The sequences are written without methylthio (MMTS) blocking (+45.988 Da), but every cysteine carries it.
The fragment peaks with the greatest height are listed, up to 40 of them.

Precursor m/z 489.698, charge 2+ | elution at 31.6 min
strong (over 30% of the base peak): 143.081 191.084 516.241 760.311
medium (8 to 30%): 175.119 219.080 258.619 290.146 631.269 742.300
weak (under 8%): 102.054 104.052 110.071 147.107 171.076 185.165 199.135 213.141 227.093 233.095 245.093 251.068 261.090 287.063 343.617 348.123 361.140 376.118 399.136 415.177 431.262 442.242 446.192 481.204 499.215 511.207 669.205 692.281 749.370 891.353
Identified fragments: 102.054 = imm E | 104.052 = imm M | 175.119 = y1 | 191.084 = a2 | 219.080 = b2 | 233.095 = internal ME-CO | 261.090 = internal ME | 290.146 = y2 | 348.123 = b3 | 376.118 = internal MED | 499.215 = y4-NH3 | 516.241 = y4 | 631.269 = y5 | 742.300 = y6-H2O | 760.311 = y6 | 891.353 = y7
Hits:
#1 SMEDPEDR: 99%
PTMs: none; Cleavages seen: 6 of 7; Precursor neutral mass: 977.381 Da; Peptide ends: one end was not made by the enzyme

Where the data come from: Sample: Heligmosomoides polygyrus bakeri. Experimental condition: material: excretory-secretory products; time: L4 stage (6 days post infection). Protein cleavage by trypsin. The data come from LTQ Orbitrap Elite.